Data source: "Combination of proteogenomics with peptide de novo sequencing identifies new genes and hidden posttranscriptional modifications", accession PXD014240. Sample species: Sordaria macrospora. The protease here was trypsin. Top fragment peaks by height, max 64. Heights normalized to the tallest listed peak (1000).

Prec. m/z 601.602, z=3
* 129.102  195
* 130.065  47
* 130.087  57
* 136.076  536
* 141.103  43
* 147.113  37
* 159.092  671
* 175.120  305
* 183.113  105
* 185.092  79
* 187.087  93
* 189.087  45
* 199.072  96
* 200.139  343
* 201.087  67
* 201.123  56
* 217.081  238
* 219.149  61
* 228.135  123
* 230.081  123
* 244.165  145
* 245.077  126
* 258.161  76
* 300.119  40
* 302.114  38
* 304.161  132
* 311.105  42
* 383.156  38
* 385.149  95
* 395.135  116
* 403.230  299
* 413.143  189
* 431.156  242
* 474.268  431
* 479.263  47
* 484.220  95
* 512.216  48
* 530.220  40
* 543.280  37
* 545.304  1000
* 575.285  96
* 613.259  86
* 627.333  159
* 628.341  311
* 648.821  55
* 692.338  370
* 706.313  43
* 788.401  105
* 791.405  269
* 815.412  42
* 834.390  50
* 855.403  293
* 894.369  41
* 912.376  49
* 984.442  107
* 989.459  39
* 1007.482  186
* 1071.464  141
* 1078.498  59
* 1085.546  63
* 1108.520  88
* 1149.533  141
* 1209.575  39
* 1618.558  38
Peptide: EDWVTTSEYM(ox)AAVER 0.99
Chemical formula: C77H115N19O29S | Calculated mass: 1801.7829 Da | Bond coverage: 11 of 14 | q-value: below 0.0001 | Observed mass: 1801.784 Da | Order not shown by the fragments: E1-D2, T5-S7
Fragment annotation: 136.076 is immonium Y, 159.092 is immonium W, 175.120 is y1, 183.113 is int VT-H2O, 189.087 is int TS, 201.123 is int VT, 217.081 is a2, 245.077 is b2, 302.114 is int DW, 304.161 is y2, 311.105 is int YM(ox), 403.230 is y3, 413.143 is b3-H2O, 431.156 is b3, 474.268 is y4, 512.216 is b4-H2O, 530.220 is b4, 545.304 is y5, 613.259 is b5-H2O, 628.341 is y6-CH4SO, 692.338 is y6, 791.405 is y7-CH4SO, 855.403 is y7, 984.442 is y8, 1007.482 is y9-CH4SO, 1108.520 is y10-CH4SO, 1209.575 is y11-CH4SO